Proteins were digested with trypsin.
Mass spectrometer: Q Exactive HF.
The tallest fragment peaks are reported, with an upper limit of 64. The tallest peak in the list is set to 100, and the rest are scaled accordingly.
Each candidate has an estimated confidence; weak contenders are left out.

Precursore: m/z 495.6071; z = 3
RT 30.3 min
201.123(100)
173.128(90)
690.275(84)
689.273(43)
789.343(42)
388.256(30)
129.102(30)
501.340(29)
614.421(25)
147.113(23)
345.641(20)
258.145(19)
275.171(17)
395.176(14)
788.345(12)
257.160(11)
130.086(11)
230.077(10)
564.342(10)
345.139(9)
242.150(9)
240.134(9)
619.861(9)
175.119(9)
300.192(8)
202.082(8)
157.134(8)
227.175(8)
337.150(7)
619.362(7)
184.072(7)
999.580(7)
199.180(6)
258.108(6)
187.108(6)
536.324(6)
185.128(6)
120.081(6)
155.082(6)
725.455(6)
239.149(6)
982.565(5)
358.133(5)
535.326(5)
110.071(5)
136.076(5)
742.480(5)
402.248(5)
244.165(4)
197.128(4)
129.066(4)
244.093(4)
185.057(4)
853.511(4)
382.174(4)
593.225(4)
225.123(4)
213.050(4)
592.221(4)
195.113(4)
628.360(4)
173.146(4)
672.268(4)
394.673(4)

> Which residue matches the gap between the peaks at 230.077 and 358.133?
Measured gap 128.056 versus residue mass 128.059: a match to glutamine (Q).

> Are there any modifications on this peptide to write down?
No, there is none to report.

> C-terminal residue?
Lysine, i.e. K.

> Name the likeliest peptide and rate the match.
#1 NDQKQEQLLLQK - secure

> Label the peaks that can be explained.
y1-18 129.102
y1-17 130.086
y1 147.113
a2 202.082
b2-17 213.050
b2 230.077
y2-18 257.160
y2-17 258.145
y2 275.171
b3 358.133
y3 388.256
y4 501.340
y9(2+) 564.342
y5 614.421
y10-18(2+) 619.362
y10-17(2+) 619.861
y6-17 725.455
y6 742.480
y7-18 853.511
y8-17 982.565
y8 999.580

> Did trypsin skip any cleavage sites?
Missed cleavages: 1; C-terminal to K4.